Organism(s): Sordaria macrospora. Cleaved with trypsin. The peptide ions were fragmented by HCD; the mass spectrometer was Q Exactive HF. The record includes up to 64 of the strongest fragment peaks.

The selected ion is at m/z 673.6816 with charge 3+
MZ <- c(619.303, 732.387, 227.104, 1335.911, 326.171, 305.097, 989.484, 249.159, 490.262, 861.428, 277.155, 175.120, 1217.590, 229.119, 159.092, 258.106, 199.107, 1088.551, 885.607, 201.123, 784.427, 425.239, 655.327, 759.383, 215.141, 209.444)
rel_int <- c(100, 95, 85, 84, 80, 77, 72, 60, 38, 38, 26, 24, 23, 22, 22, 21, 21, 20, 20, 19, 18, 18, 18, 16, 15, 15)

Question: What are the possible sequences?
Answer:
1. IYTPEVVEVQELEESVR	almost certain, 99%

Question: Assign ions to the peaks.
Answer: 175.120 -> y(1) | 199.107 -> TP internal | 201.123 -> EV-CO internal | 227.104 -> PE internal | 229.119 -> EV internal | 249.159 -> a(2) | 258.106 -> QE internal | 277.155 -> b(2) | 326.171 -> PEV internal | 425.239 -> PEVV internal | 490.262 -> y(4) | 619.303 -> y(5) | 732.387 -> y(6) | 784.427 -> b(7)-H2O | 861.428 -> y(7) | 989.484 -> y(8) | 1088.551 -> y(9) | 1217.590 -> y(10)

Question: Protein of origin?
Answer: Deoxyuridine 5'-triphosphate nucleotidohydrolase (SMACR_04883, A0A8S8ZXY1), residues 186 to 202.